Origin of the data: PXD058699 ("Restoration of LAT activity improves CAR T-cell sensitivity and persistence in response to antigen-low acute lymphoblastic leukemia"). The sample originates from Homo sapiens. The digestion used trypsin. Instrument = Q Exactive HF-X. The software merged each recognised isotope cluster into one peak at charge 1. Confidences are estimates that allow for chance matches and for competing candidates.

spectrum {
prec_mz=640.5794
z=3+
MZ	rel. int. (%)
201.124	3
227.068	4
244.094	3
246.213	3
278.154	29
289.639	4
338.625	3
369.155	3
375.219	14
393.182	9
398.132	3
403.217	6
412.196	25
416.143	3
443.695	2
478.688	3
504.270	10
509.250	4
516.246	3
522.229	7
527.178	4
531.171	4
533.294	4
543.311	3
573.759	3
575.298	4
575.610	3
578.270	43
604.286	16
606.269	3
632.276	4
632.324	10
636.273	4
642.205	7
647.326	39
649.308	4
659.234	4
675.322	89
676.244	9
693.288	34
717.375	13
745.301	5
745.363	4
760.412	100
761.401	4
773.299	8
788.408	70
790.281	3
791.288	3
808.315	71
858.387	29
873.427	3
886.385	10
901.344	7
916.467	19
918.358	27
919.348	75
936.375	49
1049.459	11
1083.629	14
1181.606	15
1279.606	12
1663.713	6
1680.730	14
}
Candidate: AS[Phospho]RDPS[Phospho]PIQDGNEDMK
Confidence in the match: 0.99
Modified residues: phosphorylation on S2 and phosphorylation on S6
Molecular formula: C70H116N22O35P2S
Calculated monoisotopic mass: 1918.7169 Da
Share of listed intensity explained: 38%
Cleavages seen: 9 of 15
Neutral mass: 1918.716 Da
Order taken from the database: A1-S6, M15-K16
Matched peaks:
919.348	y8-NH3
808.315	y7
936.375	y8
693.288	y6
278.154	y2
918.358	y8-H2O
412.196	b4-H3PO4
1049.459	y9
886.385	b8-H3PO4
393.182	y3
676.244	b6-H3PO4
773.299	b7-H3PO4
522.229	y4
636.273	y5
509.250	b5-H3PO4
573.759	y10²⁺
416.143	int. DGNE
791.288	y7-NH3
338.625	b6-H3PO4²⁺
443.695	b8-H3PO4²⁺